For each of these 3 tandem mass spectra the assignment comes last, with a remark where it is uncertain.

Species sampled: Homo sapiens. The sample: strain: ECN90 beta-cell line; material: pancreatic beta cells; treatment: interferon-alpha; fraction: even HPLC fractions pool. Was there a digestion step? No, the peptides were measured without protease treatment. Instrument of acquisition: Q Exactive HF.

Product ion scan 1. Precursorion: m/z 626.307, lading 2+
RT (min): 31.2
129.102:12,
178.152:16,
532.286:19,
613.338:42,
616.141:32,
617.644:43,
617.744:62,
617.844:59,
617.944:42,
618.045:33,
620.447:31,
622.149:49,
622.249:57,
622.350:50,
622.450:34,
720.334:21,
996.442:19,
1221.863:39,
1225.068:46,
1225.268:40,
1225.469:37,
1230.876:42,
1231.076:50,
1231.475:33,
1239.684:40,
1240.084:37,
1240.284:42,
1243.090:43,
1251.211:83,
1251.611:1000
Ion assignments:
532.286: y5+
996.442: y9+
720.334: b6+
1251.611: prec+
Suggested sequence: VRFDSDAASQR (0.60) / something else (0.40)

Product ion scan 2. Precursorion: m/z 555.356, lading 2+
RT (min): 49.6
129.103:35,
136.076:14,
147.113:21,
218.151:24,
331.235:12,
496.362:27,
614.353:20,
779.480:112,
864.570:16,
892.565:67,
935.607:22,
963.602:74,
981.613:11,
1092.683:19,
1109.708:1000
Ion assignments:
147.113: y1+ +K
218.151: y2+ +A
331.235: y3+ +L
614.353: y6+ +PGE
496.362: b4+
779.480: b7+ +PGE
892.565: b8+ +L
963.602: b9+ +A
129.103: y1-H2O+
864.570: a8+
935.607: a9+
1109.708: prec+
Suggested sequence: RLLLPGELAK (0.90)

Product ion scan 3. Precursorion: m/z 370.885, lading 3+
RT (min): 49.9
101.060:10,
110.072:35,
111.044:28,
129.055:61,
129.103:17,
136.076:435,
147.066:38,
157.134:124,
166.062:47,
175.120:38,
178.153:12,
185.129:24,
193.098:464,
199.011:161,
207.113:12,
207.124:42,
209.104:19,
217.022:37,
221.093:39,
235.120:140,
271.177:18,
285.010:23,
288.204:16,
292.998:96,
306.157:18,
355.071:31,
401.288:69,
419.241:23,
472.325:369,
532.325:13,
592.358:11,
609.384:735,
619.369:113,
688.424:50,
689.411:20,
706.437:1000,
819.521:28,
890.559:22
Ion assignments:
175.120: y1+ +R
288.204: y2+ +L
401.288: y3+ +I
472.325: y4+ +A
609.384: y5+ +H
706.437: y6+ +P
819.521: y7+ +L
890.559: y8+ +A
221.093: b2+ +GY
271.177: y2-NH3+
592.358: y5-NH3+
689.411: y6-NH3+
193.098: a2+
157.134: int(AL-CO)
185.129: int(AL)
207.124: int(PH-CO)
209.104: int(HA)
235.120: int(PH)
306.157: int(PHA)
419.241: int(ALPH)
532.325: int(PHAIL)
110.072: Imm-H
136.076: Imm-Y
Suggested sequence: GYALPHAILR (0.99)